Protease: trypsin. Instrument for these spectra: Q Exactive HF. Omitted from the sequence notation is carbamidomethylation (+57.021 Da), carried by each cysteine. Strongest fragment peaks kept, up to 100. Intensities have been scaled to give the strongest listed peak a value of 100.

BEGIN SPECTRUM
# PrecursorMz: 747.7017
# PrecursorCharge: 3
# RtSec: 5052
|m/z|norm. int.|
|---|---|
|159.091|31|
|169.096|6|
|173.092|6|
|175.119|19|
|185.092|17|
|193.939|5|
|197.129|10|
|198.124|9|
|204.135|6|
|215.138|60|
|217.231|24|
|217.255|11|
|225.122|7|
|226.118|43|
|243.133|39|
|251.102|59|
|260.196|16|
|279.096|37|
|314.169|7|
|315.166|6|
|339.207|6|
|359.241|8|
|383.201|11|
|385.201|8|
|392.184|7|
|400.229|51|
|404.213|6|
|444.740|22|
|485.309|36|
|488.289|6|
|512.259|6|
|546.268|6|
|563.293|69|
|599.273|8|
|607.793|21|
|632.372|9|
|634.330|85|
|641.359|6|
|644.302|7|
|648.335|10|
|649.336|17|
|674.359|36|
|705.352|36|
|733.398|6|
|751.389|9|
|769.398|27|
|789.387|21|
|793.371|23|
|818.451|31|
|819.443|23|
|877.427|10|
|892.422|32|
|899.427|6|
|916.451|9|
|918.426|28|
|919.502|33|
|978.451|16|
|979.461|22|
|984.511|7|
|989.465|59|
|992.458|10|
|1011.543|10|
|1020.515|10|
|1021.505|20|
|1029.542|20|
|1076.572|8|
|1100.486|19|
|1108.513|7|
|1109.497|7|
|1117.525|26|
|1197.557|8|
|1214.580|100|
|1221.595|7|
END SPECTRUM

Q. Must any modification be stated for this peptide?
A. None.

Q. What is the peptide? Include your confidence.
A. DYLDKELDQTTTAIAYPAGR
Chance of being right: 90%

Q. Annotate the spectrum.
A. y1 = 175.119 | PAG internal = 226.118 | a2 = 251.102 | b2 = 279.096 | y4-NH3 = 383.201 | b3 = 392.184 | y4 = 400.229 | y5-NH3 = 546.268 | y5 = 563.293 | y6 = 634.330 | y8 = 818.451 | b7 = 877.427 | y17-H2O++ = 916.451 | y9 = 919.502 | b8 = 992.458

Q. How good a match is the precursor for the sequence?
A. m/z calculated: 747.7060. Resulting error: -5.7 ppm.

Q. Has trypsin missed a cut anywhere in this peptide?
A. 1: after K5.